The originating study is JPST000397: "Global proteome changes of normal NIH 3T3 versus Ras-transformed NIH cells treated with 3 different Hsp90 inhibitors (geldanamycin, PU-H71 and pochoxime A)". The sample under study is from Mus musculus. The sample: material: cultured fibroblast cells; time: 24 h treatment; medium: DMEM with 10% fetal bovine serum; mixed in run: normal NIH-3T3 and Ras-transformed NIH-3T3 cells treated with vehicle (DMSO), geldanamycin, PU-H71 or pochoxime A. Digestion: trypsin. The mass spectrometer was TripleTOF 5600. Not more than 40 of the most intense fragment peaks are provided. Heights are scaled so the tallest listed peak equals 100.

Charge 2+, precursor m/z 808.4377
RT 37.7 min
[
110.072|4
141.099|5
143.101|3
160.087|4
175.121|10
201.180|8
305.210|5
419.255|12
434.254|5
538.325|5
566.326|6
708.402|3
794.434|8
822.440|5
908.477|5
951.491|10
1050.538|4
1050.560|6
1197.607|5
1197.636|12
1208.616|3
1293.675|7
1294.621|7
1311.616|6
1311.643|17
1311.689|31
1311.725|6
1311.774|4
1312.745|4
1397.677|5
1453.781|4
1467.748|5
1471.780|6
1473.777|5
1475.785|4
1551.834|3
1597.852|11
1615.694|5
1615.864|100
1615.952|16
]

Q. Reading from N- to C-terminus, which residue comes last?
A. R, that is, arginine.

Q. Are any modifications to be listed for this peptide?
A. Yes, an iTRAQ 8-plex tag on the N-terminus.

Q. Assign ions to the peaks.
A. 175.121 (y1 +R), 708.402 (y6), 822.440 (y7 +N), 951.491 (y8 +E), 1050.560 (y9 +V), 1197.636 (y10 +F), 419.255 (b1 +(+304.21)-N), 566.326 (b2 +F), 794.434 (b4 +VE), 908.477 (b5 +N), 538.325 (a2), 305.210 (intact tag)

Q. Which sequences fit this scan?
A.
1. (+304.21)-NFVENFSVISR (near certain)